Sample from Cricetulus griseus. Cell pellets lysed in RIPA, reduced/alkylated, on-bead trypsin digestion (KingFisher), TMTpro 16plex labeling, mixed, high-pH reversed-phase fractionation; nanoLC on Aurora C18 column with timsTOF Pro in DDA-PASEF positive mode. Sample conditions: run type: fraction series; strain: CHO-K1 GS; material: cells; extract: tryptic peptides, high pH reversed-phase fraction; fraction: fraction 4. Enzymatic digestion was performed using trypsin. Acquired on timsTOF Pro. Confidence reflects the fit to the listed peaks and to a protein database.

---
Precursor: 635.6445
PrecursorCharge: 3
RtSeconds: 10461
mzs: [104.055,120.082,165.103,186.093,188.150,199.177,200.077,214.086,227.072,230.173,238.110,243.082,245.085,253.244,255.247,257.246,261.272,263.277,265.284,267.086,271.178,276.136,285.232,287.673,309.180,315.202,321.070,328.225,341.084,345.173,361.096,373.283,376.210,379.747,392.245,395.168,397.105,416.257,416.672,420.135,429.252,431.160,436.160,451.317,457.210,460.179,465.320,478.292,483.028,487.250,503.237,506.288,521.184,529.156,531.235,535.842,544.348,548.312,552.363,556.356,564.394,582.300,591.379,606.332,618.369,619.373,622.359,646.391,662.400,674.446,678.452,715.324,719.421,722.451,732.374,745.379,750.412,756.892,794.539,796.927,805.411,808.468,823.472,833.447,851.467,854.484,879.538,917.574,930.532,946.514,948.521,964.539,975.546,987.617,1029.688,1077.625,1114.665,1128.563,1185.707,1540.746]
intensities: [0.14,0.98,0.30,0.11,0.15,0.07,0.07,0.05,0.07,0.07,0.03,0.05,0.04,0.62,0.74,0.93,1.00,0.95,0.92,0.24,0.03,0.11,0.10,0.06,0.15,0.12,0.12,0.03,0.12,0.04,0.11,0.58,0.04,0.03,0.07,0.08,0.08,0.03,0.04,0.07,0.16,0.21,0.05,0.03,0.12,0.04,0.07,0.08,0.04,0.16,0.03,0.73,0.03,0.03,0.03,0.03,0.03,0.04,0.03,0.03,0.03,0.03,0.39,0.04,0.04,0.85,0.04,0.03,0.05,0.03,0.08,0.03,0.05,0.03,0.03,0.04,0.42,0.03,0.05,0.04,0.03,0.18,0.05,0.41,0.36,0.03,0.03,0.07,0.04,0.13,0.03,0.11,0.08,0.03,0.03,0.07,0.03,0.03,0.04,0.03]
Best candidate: (tmtpro)-SNIMTLLFQC(cam)MQD, 0.98
Mods: a TMTpro tag on the N-terminus and carbamidomethylation on C10 | Molecular formula: C75[13C]7H134N18[15N]2O25S3 | Calculated monoisotopic mass: 1903.9167 Da | Mass error: -2.6 ppm | Share of listed intensity explained: 30% | Protein match: Transportin-2 isoform X7 (Tnpo2, A0A9J7FKS6) | Protein's organism: Cricetulus griseus | Measured neutral mass: 1903.912 Da | Specificity: one end was not made by the enzyme
Peak identities:
392.245 → b1
506.288 → b2
619.373 → b3
750.412 → b4
851.467 → b5
964.539 → b6
1077.625 → b7
833.447 → b5-H2O
478.292 → a2
591.379 → a3
328.225 → int. TLL
420.135 → int. QC(cam)M
104.055 → imm. M
120.082 → imm. F